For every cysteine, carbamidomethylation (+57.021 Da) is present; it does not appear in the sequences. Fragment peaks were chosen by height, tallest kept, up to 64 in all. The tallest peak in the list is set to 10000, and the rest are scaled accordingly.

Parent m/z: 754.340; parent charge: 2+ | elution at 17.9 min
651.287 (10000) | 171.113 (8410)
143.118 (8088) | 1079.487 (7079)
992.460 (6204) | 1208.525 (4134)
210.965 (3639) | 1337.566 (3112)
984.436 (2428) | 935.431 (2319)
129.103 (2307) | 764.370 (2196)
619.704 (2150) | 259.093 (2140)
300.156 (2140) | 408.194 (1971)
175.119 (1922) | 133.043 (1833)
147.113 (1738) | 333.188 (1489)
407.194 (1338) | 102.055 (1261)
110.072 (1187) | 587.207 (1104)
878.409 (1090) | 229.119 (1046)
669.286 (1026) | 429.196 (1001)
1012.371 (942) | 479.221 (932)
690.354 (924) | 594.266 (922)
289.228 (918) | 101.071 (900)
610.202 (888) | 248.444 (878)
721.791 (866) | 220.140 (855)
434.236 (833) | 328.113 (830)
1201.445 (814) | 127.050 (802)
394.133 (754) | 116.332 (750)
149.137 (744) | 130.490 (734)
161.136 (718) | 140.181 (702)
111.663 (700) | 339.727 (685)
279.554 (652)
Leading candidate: AVEESGGNLGCTGTR
Chance of being right: 0.99
Chemical formula: C58H98N20O25S | Bond coverage: 12 of 14 | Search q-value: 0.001
Assignments:
651.287 (10000) "y6" | 171.113 (8410) "b2"
143.118 (8088) "a2" | 1079.487 (7079) "y11"
992.460 (6204) "y10" | 1208.525 (4134) "y12"
210.965 (3639) "?" | 1337.566 (3112) "y13"
984.436 (2428) "?" | 935.431 (2319) "y9"
129.103 (2307) "?" | 764.370 (2196) "y7"
619.704 (2150) "?" | 259.093 (2140) "EE internal"
300.156 (2140) "b3" | 408.194 (1971) "?"
175.119 (1922) "y1" | 133.043 (1833) "imm. C(cam)"
147.113 (1738) "?" | 333.188 (1489) "y3"
407.194 (1338) "?" | 102.055 (1261) "imm. E"
110.072 (1187) "?" | 587.207 (1104) "?"
878.409 (1090) "y8" | 229.119 (1046) "VE internal"
669.286 (1026) "y13^2" | 429.196 (1001) "b4"
1012.371 (942) "?" | 479.221 (932) "?"
690.354 (924) "?" | 594.266 (922) "y5"
289.228 (918) "?" | 101.071 (900) "?"
610.202 (888) "?" | 248.444 (878) "?"
721.791 (866) "?" | 220.140 (855) "?"
434.236 (833) "y4" | 328.113 (830) "?"
1201.445 (814) "?" | 127.050 (802) "?"
394.133 (754) "?" | 116.332 (750) "?"
149.137 (744) "?" | 130.490 (734) "?"
161.136 (718) "?" | 140.181 (702) "?"
111.663 (700) "?" | 339.727 (685) "?"
279.554 (652) "?"

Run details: The digesting enzyme was trypsin. MS instrument: Q Exactive HF.